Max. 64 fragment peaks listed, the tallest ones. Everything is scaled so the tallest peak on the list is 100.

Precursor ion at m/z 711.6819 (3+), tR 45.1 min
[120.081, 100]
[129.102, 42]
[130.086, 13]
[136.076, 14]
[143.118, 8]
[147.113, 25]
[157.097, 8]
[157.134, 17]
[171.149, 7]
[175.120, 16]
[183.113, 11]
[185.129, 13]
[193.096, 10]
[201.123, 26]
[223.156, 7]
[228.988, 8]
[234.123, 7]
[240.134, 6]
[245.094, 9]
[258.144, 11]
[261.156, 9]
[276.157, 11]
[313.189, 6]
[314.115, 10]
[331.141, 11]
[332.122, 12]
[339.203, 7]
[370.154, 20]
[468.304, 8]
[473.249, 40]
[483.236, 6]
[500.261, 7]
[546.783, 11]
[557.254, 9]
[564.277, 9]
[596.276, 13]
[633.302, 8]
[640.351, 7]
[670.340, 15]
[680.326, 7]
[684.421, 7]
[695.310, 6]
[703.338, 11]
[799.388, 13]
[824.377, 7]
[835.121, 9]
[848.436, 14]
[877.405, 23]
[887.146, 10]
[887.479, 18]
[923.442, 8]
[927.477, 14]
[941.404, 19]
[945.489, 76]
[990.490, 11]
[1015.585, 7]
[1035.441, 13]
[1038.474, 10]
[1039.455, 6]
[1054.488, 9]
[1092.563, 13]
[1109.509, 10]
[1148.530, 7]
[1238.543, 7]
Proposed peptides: {"EVGVEVYHDVTTC(cam)GAGVVNK": 0.60}
Precursor neutral mass: 2132.024 Da
Peak labels:
[120.081, 100] [n/a]
[129.102, 42] [y1-H2O]
[130.086, 13] [y1-NH3]
[136.076, 14] [immonium Y]
[143.118, 8] [n/a]
[147.113, 25] [y1]
[157.097, 8] [n/a]
[157.134, 17] [n/a]
[171.149, 7] [n/a]
[175.120, 16] [n/a]
[183.113, 11] [n/a]
[185.129, 13] [n/a]
[193.096, 10] [n/a]
[201.123, 26] [a2]
[223.156, 7] [n/a]
[228.988, 8] [n/a]
[234.123, 7] [n/a]
[240.134, 6] [n/a]
[245.094, 9] [n/a]
[258.144, 11] [a3]
[261.156, 9] [y2]
[276.157, 11] [n/a]
[313.189, 6] [n/a]
[314.115, 10] [n/a]
[331.141, 11] [n/a]
[332.122, 12] [n/a]
[339.203, 7] [n/a]
[370.154, 20] [n/a]
[468.304, 8] [n/a]
[473.249, 40] [n/a]
[483.236, 6] [n/a]
[500.261, 7] [n/a]
[546.783, 11] [n/a]
[557.254, 9] [n/a]
[564.277, 9] [b10++]
[596.276, 13] [n/a]
[633.302, 8] [n/a]
[640.351, 7] [n/a]
[670.340, 15] [n/a]
[680.326, 7] [n/a]
[684.421, 7] [n/a]
[695.310, 6] [n/a]
[703.338, 11] [n/a]
[799.388, 13] [n/a]
[824.377, 7] [n/a]
[835.121, 9] [n/a]
[848.436, 14] [n/a]
[877.405, 23] [n/a]
[887.146, 10] [n/a]
[887.479, 18] [n/a]
[923.442, 8] [n/a]
[927.477, 14] [n/a]
[941.404, 19] [n/a]
[945.489, 76] [n/a]
[990.490, 11] [n/a]
[1015.585, 7] [n/a]
[1035.441, 13] [n/a]
[1038.474, 10] [n/a]
[1039.455, 6] [n/a]
[1054.488, 9] [n/a]
[1092.563, 13] [n/a]
[1109.509, 10] [b10-H2O]
[1148.530, 7] [n/a]
[1238.543, 7] [n/a]

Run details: Sample details: organism: Metallosphaera javensis; material: whole cells; treatment: none (host monoculture). Proteins were subjected to digestion with trypsin. Data were collected with HCD fragmentation on Orbitrap Exploris 480.